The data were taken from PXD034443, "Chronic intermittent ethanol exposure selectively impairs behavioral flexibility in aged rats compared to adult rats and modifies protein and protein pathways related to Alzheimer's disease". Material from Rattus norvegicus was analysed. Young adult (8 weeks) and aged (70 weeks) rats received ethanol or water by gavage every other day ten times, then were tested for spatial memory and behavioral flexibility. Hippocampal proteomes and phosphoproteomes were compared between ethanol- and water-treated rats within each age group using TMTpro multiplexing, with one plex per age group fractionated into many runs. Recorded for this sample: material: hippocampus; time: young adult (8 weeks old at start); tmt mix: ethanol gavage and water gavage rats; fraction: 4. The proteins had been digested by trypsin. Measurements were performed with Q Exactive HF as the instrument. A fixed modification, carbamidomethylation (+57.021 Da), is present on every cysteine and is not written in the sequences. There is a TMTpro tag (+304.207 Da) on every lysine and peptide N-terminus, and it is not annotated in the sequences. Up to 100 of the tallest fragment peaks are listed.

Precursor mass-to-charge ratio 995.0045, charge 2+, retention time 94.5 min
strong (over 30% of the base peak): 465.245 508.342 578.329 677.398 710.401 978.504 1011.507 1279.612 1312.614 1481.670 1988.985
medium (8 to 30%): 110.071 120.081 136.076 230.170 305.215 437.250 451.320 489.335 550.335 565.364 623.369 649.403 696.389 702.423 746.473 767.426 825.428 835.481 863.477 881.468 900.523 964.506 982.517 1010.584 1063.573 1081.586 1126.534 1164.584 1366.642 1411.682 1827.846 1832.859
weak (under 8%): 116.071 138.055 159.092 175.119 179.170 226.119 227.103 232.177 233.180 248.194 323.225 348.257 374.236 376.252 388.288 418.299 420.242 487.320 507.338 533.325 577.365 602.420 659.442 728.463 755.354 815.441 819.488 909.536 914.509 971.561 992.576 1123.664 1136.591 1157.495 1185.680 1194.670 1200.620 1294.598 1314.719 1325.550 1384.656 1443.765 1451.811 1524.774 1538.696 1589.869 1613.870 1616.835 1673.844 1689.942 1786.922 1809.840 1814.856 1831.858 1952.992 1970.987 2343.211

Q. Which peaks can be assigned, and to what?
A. 159.09 is Imm-W | 305.22 is cleaved tag | 437.25 is a1+ | 451.32 is y1+ | 465.25 is b1+ | 508.34 is y2+ | 550.34 is a2+ | 578.33 is b2+ | 623.37 is y3+ | 649.40 is a3+ | 677.40 is b3+ | 710.40 is y4+ | 825.43 is y5+ | 835.48 is a4+ | 863.48 is b4+ | 978.50 is b5+ | 1011.51 is y6+ | 1126.53 is y7+ | 1136.59 is a6+ | 1164.58 is b6+ | 1279.61 is b7+ | 1294.60 is y8-H2O+ | 1312.61 is y8+ | 1366.64 is b8+ | 1411.68 is y9+ | 1481.67 is b9+ | 1524.77 is y10+ | 1538.70 is b10+

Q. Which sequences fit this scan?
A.
1. CIVWDWDSN(deam)GK - confident, 99%

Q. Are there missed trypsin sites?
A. No missed cleavages.

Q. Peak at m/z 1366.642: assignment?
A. m/z 1366.642 is due to b8+, that is, the first 8 residues (CIVWDWDS), charge 1+.

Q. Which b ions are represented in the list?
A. b1, b2, b3, b4, b5, b6, b7, b8, b9 and b10.